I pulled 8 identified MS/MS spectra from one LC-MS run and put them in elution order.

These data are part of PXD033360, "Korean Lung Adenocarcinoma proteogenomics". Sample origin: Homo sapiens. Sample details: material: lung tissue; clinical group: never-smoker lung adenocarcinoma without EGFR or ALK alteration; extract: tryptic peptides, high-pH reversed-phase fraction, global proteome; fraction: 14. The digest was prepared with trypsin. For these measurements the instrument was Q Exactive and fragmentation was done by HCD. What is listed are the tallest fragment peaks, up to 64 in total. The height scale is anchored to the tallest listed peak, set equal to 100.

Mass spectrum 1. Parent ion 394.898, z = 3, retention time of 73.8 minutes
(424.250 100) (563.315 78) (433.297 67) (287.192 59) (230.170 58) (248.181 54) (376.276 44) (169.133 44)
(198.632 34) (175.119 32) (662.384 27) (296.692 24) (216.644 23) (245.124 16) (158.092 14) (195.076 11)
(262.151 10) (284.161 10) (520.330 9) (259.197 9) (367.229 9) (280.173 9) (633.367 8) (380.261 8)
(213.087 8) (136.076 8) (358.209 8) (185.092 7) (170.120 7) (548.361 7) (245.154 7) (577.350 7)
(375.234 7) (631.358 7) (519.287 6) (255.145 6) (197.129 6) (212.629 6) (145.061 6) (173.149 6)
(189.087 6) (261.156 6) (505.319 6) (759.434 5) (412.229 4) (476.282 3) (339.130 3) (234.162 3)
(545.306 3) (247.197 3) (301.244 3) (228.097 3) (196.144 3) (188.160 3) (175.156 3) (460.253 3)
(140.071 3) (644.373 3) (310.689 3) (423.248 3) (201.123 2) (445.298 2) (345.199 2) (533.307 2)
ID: (tmt)-GHPVSTLSR
Match confidence: confident
Bond coverage: 8 of 8; Order not shown by the fragments: none
Peak annotations: 424.250 (b2), 563.315 (y5), 287.192 (b1), 230.170 (tag ion), 169.133 (int PV-28), 175.119 (y1), 662.384 (y6), 245.124 (y2-17), 158.092 (y1-17), 262.151 (y2), 284.161 (int PVS), 259.197 (a1), 358.209 (y3-17), 375.234 (y3), 197.129 (int PV), 212.629 (b2^2), 189.087 (int ST), 261.156 (b3^2), 759.434 (y7), 476.282 (y4), 545.306 (y5-18), 644.373 (y6-18), 310.689 (b4^2), 201.123 (int LS), 345.199 (b5-18^2)

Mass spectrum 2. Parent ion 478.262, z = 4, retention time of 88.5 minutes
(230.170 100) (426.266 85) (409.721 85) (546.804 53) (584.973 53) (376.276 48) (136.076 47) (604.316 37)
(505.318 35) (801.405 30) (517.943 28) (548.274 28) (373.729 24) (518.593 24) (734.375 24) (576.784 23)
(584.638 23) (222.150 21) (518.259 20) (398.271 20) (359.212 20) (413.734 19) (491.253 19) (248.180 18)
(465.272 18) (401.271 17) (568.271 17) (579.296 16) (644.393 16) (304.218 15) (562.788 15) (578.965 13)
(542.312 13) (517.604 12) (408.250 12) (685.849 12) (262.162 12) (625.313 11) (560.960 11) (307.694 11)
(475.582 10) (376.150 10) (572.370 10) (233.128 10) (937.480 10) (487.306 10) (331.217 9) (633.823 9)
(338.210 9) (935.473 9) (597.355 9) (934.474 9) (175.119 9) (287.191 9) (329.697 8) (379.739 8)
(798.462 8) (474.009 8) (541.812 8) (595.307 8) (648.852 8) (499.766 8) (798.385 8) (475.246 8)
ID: (tmt)-GRPYDYNGPREK(tmt)
Match confidence: confident
Bond coverage: 11 of 11; Order not shown by the fragments: none
Peak annotations: 230.170 (tag ion), 426.266 (b2-17), 409.721 (b5^2), 546.804 (y7^2), 376.276 (y1), 136.076 (immonium Y), 604.316 (y8^2), 505.318 (y2), 801.405 (b5-17), 548.274 (b7^2), 734.375 (y10^2), 576.784 (b8^2), 222.150 (b2^2), 491.253 (b6^2), 465.272 (y6^2), 568.271 (b8-17^2), 644.393 (y3-17), 408.250 (y5^2), 685.849 (y9^2), 262.162 (b3-17^2), 625.313 (b9^2), 376.150 (int PYD), 487.306 (y2-18), 287.191 (b1), 379.739 (y4^2), 798.462 (y5-17), 474.009 (precursor-17^4), 595.307 (y8-18^2)

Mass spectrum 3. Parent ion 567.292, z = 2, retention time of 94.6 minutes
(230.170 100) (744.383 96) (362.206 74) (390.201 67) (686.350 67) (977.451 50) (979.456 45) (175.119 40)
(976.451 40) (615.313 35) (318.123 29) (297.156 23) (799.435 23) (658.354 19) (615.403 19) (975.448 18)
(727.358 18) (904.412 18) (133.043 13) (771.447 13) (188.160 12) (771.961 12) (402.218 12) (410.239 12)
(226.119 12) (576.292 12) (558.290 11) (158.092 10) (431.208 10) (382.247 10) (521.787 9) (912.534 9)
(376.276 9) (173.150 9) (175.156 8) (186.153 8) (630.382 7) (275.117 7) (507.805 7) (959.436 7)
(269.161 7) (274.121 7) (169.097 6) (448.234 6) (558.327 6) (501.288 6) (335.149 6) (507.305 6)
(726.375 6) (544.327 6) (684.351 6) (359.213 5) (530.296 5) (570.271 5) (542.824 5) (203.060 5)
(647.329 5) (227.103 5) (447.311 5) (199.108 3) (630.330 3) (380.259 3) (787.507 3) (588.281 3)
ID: (tmt)-C(cam)PAGALC(cam)R
Match confidence: confident
Bond coverage: 7 of 7; Order not shown by the fragments: none
Peak annotations: 230.170 (tag ion), 744.383 (y7), 362.206 (a1), 390.201 (b1), 686.350 (b5), 175.119 (y1), 615.313 (b4), 318.123 (y2-17), 297.156 (int PAGA), 799.435 (b6), 658.354 (a5), 727.358 (y7-17), 133.043 (immonium C(cam)), 410.239 (int PAGAL), 226.119 (int PAG), 576.292 (y5), 558.290 (b3), 158.092 (y1-17), 431.208 (y3-17), 274.121 (int LC(cam)), 169.097 (int PA), 448.234 (y3), 335.149 (y2), 530.296 (a3), 570.271 (int PAGALC(cam)), 647.329 (y6)

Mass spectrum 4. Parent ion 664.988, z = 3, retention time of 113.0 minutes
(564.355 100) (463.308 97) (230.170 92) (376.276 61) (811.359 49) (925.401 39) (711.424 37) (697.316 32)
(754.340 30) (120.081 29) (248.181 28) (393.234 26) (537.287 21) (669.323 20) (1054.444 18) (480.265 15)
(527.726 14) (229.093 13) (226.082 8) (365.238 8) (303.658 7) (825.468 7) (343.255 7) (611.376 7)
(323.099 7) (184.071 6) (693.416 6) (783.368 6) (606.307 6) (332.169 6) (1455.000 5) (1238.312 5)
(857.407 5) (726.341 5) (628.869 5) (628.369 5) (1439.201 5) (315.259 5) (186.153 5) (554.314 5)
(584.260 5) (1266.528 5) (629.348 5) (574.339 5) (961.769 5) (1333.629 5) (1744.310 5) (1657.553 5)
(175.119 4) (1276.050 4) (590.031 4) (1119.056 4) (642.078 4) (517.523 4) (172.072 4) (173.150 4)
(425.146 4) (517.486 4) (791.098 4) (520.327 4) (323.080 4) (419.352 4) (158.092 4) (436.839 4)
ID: (tmt)-YSGC(cam)GGNENNFTSK(tmt)
Match confidence: confident
Bond coverage: 13 of 13; Order not shown by the fragments: none
Peak annotations: 564.355 (y3), 463.308 (y2), 230.170 (tag ion), 376.276 (y1), 811.359 (b6), 925.401 (b7), 711.424 (y4), 697.316 (b4), 754.340 (b5), 120.081 (immonium F), 393.234 (b1), 537.287 (b3), 669.323 (a4), 1054.444 (b8), 480.265 (b2), 229.093 (int NN), 365.238 (a1), 825.468 (y5), 693.416 (y4-18), 783.368 (a6), 726.341 (a5), 172.072 (int GN)

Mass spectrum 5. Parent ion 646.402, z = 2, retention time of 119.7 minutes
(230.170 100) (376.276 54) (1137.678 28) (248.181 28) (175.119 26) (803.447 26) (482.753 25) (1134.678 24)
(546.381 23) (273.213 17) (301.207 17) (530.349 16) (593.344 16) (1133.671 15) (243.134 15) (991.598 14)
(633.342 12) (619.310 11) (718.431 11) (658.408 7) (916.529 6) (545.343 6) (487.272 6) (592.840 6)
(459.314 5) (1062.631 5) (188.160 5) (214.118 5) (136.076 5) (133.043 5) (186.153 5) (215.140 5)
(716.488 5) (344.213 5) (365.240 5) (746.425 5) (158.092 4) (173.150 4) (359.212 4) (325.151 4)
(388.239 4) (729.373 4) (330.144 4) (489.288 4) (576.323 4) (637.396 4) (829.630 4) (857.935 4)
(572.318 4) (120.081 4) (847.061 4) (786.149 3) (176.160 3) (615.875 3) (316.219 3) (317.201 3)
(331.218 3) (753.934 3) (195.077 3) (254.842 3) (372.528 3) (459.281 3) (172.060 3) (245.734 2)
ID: (tmt)-ASTSGLGIK(tmt)
Match confidence: confident
Bond coverage: 8 of 8; Order not shown by the fragments: none
Peak annotations: 230.170 (tag ion), 376.276 (y1), 803.447 (b7), 546.381 (y3), 273.213 (a1), 301.207 (b1), 991.598 (y8), 633.342 (b5), 718.431 (a6), 916.529 (b8), 716.488 (y5), 746.425 (b6), 388.239 (b2), 489.288 (b3), 576.323 (b4), 637.396 (precursor-18^2)

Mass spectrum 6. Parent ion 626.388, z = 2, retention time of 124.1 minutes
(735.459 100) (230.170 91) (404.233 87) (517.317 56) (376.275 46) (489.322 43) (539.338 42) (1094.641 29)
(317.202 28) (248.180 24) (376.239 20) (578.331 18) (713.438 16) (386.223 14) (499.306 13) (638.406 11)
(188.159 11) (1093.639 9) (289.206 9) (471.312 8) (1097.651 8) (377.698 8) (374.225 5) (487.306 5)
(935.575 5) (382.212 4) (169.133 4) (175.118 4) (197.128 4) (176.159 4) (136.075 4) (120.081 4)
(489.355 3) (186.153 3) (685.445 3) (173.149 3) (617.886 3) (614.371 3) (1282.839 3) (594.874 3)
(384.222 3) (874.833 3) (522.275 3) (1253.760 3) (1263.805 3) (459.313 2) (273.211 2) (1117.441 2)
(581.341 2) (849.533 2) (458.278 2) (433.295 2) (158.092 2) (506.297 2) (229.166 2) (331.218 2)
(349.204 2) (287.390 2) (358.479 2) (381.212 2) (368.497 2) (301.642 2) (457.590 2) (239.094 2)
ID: (tmt)-SSIPVYK(tmt)
Match confidence: confident
Bond coverage: 6 of 6; Order not shown by the fragments: none
Peak annotations: 735.459 (y4), 230.170 (tag ion), 404.233 (b2), 517.317 (b3), 376.275 (y1), 489.322 (a3), 539.338 (y2), 317.202 (b1), 376.239 (a2), 713.438 (b5), 386.223 (b2-18), 499.306 (b3-18), 638.406 (y3), 289.206 (a1), 935.575 (y6), 169.133 (int PV-28), 197.128 (int PV), 136.075 (immonium Y), 685.445 (a5), 614.371 (b4)

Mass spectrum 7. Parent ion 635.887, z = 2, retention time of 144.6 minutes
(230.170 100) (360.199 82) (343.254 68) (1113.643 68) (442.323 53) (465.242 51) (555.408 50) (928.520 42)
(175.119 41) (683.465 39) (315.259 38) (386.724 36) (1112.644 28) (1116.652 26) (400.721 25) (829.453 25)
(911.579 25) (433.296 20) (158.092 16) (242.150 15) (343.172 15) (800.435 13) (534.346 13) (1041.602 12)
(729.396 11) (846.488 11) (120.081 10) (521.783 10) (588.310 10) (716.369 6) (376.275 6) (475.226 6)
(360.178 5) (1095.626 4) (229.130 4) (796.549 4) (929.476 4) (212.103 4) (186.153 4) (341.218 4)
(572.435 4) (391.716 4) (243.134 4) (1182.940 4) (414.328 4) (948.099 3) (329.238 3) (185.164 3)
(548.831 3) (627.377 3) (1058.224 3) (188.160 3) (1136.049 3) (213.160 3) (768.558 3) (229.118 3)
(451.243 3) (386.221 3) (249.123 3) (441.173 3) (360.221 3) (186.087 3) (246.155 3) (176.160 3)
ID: (tmt)-IVLQIDNAR
Match confidence: confident
Bond coverage: 8 of 8; Order not shown by the fragments: none
Peak annotations: 230.170 (tag ion), 360.199 (y3), 343.254 (b1), 442.323 (b2), 555.408 (b3), 928.520 (y8), 175.119 (y1), 683.465 (b4), 315.259 (a1), 829.453 (y7), 911.579 (b6), 158.092 (y1-17), 242.150 (int LQ), 343.172 (y3-17), 588.310 (y5), 716.369 (y6), 475.226 (y4), 229.130 (y2-17), 796.549 (b5), 341.218 (int VLQ), 414.328 (a2), 185.164 (int VL-28), 627.377 (precursor-17^2), 213.160 (int VL), 768.558 (a5), 229.118 (int ID), 186.087 (int NA), 246.155 (y2)

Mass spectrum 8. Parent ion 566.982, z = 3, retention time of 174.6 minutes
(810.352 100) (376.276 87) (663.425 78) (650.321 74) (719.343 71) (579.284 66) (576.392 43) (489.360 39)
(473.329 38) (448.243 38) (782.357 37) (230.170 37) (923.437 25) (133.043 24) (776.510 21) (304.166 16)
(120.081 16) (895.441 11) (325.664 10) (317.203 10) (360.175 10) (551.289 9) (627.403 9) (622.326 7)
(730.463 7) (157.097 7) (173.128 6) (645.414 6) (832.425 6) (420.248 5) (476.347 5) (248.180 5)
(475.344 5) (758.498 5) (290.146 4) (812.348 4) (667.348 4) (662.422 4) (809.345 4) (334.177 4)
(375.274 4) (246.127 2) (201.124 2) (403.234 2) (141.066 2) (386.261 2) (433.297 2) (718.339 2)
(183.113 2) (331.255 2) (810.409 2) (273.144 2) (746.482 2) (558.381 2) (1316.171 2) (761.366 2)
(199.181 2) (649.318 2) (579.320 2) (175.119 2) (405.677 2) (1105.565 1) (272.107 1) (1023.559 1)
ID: (tmt)-SMMAC(cam)LLSSLK(tmt)
Match confidence: confident
Bond coverage: 10 of 10; Order not shown by the fragments: none
Peak annotations: 810.352 (b5), 376.276 (y1), 663.425 (y4), 650.321 (b4), 579.284 (b3), 576.392 (y3), 489.360 (y2), 448.243 (b2), 782.357 (a5), 230.170 (tag ion), 923.437 (b6), 133.043 (immonium C(cam)), 776.510 (y5), 895.441 (a6), 317.203 (b1), 551.289 (a3), 622.326 (a4), 173.128 (int LS-28), 645.414 (y4-18), 420.248 (a2), 758.498 (y5-18), 201.124 (int LS), 183.113 (int LS-18), 558.381 (y3-18)